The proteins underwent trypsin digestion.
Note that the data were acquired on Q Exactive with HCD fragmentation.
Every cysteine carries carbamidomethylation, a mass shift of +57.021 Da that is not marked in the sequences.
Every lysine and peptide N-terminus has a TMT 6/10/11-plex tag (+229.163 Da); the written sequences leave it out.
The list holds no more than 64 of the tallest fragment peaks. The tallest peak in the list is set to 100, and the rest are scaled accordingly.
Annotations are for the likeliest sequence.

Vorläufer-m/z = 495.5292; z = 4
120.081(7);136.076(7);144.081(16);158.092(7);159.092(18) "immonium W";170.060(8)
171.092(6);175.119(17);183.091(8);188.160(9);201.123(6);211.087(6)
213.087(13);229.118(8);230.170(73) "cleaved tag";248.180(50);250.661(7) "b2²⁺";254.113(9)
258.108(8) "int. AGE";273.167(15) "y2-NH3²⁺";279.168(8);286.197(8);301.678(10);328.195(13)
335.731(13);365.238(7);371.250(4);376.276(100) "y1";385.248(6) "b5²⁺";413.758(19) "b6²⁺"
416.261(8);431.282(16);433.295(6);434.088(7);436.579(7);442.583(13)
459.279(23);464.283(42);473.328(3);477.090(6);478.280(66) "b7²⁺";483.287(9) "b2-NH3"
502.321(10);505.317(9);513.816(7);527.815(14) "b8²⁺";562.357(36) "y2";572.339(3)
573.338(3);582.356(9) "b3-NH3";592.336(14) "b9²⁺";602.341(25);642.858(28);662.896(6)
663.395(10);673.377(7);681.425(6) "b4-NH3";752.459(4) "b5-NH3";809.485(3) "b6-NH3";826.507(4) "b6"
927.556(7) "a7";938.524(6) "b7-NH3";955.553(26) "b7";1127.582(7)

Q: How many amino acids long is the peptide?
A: Residues: 13.

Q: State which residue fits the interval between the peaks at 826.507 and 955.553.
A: Difference 129.046, in line with glutamate (E) (residue mass 129.043).

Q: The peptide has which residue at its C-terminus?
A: The residue is lysine (K).

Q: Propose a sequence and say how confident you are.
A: RNVVAGEVEM(ox)SWK
Chance of being right: 0.90

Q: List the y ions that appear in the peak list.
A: y1 and y2.

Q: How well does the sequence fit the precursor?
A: The expected m/z is 495.5251, making the error +8.3 ppm.